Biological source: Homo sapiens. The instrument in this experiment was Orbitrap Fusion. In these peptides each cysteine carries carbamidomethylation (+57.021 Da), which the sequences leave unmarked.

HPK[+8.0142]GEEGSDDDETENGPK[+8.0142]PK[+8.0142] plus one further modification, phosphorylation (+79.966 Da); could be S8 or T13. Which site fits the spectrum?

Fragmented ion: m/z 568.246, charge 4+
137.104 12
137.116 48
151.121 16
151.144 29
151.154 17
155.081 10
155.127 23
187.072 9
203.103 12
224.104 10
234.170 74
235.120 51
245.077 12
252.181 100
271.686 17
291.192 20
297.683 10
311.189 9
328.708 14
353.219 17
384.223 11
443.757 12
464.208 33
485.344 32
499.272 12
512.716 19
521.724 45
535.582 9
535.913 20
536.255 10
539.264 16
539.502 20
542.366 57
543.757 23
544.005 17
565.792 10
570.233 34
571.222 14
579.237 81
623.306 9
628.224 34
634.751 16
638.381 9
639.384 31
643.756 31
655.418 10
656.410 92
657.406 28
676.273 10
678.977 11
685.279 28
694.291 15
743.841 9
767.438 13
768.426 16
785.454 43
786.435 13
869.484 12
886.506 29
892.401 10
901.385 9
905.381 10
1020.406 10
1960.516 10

The modification must be on S8, not on T13, to fit y8²⁺ at 443.757, y10²⁺ at 565.792 and y8 at 886.506. HPK[+8.0142]GEEGS[+79.9663]DDDETENGPK[+8.0142]PK[+8.0142], modified at S8.

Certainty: secure
Explained peaks: [(137.116, "y1-H2O"), (155.081, "internal-GP"), (155.127, "y1"), (187.072, "internal-GE"), (234.170, "y2-H2O"), (235.120, "b2"), (245.077, "internal-DE"), (252.181, "y2"), (271.686, "y5²⁺"), (291.192, "internal-PK[+8.0142]G"), (328.708, "y6²⁺"), (353.219, "b3-H2O"), (384.223, "y7-H2O²⁺"), (443.757, "y8²⁺"), (464.208, "b9-H3PO4²⁺"), (485.344, "y4"), (499.272, "y9-H2O²⁺"), (521.724, "b10-H3PO4²⁺"), (542.366, "y5"), (543.757, "precursor-H3PO4⁴⁺"), (544.005, "precursor-H3PO4⁴⁺ M+1"), (565.792, "y10²⁺"), (579.237, "b11-H3PO4²⁺"), (623.306, "y11²⁺"), (628.224, "b11²⁺"), (639.384, "y6-NH3"), (643.756, "b12-H3PO4²⁺"), (656.410, "y6"), (657.406, "y6 M+1"), (694.291, "b13-H3PO4²⁺"), (743.841, "y14-H3PO4²⁺"), (767.438, "y7-H2O"), (768.426, "y7-NH3"), (785.454, "y7"), (869.484, "y8-NH3"), (886.506, "y8"), (901.385, "y17-H3PO4²⁺")]